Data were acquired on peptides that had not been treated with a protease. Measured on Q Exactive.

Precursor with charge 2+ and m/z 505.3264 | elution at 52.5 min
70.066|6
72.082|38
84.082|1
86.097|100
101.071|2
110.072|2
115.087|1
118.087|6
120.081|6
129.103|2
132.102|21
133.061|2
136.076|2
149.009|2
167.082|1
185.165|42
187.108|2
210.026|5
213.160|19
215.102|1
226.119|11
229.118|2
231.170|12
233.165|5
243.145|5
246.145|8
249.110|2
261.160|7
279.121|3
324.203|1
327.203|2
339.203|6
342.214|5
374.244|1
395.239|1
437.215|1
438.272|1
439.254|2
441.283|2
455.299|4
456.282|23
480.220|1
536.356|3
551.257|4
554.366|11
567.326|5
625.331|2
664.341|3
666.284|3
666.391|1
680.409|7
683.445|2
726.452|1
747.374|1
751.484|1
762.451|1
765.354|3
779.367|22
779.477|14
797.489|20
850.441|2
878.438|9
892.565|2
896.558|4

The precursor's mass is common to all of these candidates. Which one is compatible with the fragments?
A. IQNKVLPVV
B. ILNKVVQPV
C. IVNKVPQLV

C (IVNKVPQLV).

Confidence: 99%
Peaks accounted for:
70.066 P immonium
72.082 V immonium
84.082 K-NH3 immonium
86.097 L/I immonium
101.071 Q immonium
118.087 y1
185.165 a2
213.160 b2
226.119 internal PQ
231.170 y2
243.145 internal NK
327.203 b3
339.203 internal PQL
342.214 internal VNK
438.272 b4-NH3
439.254 y4-NH3
441.283 internal VNKV
455.299 b4
456.282 y4
536.356 b5-H2O
554.366 b5
683.445 y6
751.484 a7
762.451 b7-NH3
779.477 b7
797.489 y7
892.565 b8
896.558 y8